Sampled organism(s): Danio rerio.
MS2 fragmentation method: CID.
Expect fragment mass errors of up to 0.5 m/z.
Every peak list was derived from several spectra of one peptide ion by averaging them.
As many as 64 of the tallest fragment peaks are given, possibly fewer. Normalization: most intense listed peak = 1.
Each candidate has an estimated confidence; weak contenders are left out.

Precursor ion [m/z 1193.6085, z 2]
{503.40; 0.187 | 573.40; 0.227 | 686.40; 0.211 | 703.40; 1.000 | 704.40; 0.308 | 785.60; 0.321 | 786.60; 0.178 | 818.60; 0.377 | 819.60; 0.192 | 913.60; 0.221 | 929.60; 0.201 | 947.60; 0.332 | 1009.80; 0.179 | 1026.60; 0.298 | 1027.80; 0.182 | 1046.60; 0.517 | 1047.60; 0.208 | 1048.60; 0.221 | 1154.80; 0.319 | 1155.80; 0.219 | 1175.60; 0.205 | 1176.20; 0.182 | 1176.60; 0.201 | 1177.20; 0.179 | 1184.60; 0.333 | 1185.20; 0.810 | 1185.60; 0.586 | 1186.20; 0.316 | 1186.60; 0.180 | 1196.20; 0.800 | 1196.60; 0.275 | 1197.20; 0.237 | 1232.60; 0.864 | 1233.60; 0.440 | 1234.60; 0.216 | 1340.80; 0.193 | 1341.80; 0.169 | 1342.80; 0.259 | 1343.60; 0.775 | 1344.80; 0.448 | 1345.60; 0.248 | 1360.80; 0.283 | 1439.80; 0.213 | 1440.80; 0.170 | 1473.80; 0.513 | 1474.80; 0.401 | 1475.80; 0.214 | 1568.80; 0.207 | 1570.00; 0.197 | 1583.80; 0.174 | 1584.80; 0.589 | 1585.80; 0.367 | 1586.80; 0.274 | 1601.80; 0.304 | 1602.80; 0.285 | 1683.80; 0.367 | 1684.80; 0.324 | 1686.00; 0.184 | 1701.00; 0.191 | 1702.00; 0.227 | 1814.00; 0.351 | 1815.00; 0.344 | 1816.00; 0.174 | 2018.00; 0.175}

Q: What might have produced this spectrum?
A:
1. KLESDLVQIQGEVEDTVQEAR [very high]

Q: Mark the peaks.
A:
- 503.40: y4
- 573.40: b5
- 686.40: b6
- 703.40: y6
- 704.40: y6 iso1
- 785.60: b7
- 786.60: b7 iso1
- 818.60: y7
- 819.60: y7 iso1
- 913.60: b8
- 929.60: y8-H2O
- 947.60: y8
- 1009.80: b9-NH3
- 1026.60: b9
- 1046.60: y9
- 1047.60: y9 iso1
- 1154.80: b10
- 1155.80: b10 iso1
- 1175.60: y10
- 1184.60: precursor-H2O++
- 1232.60: y11
- 1233.60: y11 iso1
- 1340.80: b12
- 1341.80: b12 iso1
- 1360.80: y12
- 1439.80: b13
- 1440.80: b13 iso1
- 1473.80: y13
- 1474.80: y13 iso1
- 1568.80: b14
- 1570.00: b14 iso1
- 1583.80: y14-H2O
- 1601.80: y14
- 1602.80: y14 iso1
- 1683.80: b15
- 1684.80: b15 iso1
- 1701.00: y15
- 1702.00: y15 iso1
- 1814.00: y16
- 1815.00: y16 iso1

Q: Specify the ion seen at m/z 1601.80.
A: You are looking at y14 at m/z 1601.80, which corresponds to the last 14 residues (QIQGEVEDTVQEAR), charge 1+.

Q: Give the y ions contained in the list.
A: y4, y6, y7, y8, y9, y10, y11, y12, y13, y14, y15 and y16.

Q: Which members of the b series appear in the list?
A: b5, b6, b7, b8, b9, b10, b12, b13, b14 and b15.